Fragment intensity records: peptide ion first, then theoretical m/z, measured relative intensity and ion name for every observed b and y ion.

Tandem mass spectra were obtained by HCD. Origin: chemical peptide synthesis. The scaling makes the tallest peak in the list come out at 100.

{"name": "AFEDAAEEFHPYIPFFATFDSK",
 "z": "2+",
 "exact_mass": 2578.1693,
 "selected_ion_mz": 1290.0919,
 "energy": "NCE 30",
 "msms": {"147.113": [3, "y(1)"],"219.113": [4, "b(2)"],"234.145": [37, "y(2)"],"348.155": [4, "b(3)"],"349.172": [15, "y(3)"],"463.182": [5, "b(4)"],"496.240": [18, "y(4)"],"534.219": [9, "b(5)"],"597.288": [26, "y(5)"],"605.257": [11, "b(6)"],"668.325": [14, "y(6)"],"668.335": [14, "y(11)^2"],"734.299": [11, "b(7)"],"815.393": [14, "y(7)"],"863.342": [15, "b(8)"],"1010.410": [14, "b(9)"],"1023.486": [5, "y(17)^2"],"1059.004": [7, "y(18)^2"],"1059.515": [100, "y(9)"],"1116.518": [7, "y(19)^2"],"1147.469": [48, "b(10)"],"1172.599": [5, "y(10)"],"1407.585": [10, "b(12)"],"1432.715": [68, "y(12)"],"1520.669": [42, "b(13)"],"1569.774": [12, "y(13)"],"1716.842": [5, "y(14)"]}}

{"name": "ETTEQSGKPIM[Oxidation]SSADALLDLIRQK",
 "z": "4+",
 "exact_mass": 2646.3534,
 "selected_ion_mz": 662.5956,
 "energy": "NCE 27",
 "msms": {"147.113": [20, "y(1)"],"231.098": [29, "b(2)"],"275.171": [3, "y(2)"],"329.224": [7, "y(5)^2"],"332.145": [5, "b(3)"],"431.272": [5, "y(3)"],"443.279": [6, "y(7)^2"],"461.188": [4, "b(4)"],"535.340": [13, "y(9)^2"],"544.357": [6, "y(4)"],"592.854": [5, "y(10)^2"],"596.329": [35, "y(16)^3"],"628.372": [8, "y(11)^2"],"639.028": [13, "y(17)^3"],"657.441": [5, "y(5)"],"658.035": [42, "y(18)^3"],"687.045": [100, "y(19)^3"],"715.404": [26, "y(13)^2"],"729.732": [66, "y(20)^3"],"772.468": [14, "y(6)"],"772.746": [33, "y(21)^3"],"788.922": [16, "y(14)^2"],"806.428": [42, "y(22)^3"],"834.423": [5, "b(23)^3"],"840.111": [6, "y(23)^3"],"845.464": [7, "y(15)^2"],"885.552": [8, "y(7)"],"893.990": [44, "y(16)^2"],"1030.064": [3, "y(19)^2"]}}

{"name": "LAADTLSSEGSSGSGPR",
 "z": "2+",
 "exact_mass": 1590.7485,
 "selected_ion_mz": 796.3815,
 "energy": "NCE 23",
 "msms": {"175.119": [1, "y(1)"],"185.128": [12, "b(2)"],"256.166": [8, "b(3)"],"272.172": [4, "y(2)"],"329.193": [13, "y(3)"],"371.193": [17, "b(4)"],"416.225": [5, "y(4)"],"472.240": [25, "b(5)"],"473.247": [15, "y(5)"],"560.279": [17, "y(6)"],"560.765": [1, "y(12)^2"],"585.324": [43, "b(6)"],"611.289": [3, "y(13)^2"],"647.311": [15, "y(7)"],"668.802": [4, "y(14)^2"],"672.356": [15, "b(7)"],"704.321": [76, "y(15)^2"],"704.332": [76, "y(8)"],"739.840": [5, "y(16)^2"],"759.388": [7, "b(8)"],"833.375": [29, "y(9)"],"888.431": [15, "b(9)"],"920.407": [51, "y(10)"],"945.452": [5, "b(10)"],"1007.439": [100, "y(11)"],"1032.484": [5, "b(11)"],"1119.516": [3, "b(12)"],"1120.523": [26, "y(12)"],"1176.538": [1, "b(13)"],"1221.571": [14, "y(13)"],"1263.570": [4, "b(14)"],"1320.591": [1, "b(15)"],"1336.598": [7, "y(14)"],"1407.635": [5, "y(15)"],"1417.644": [1, "b(16)"]}}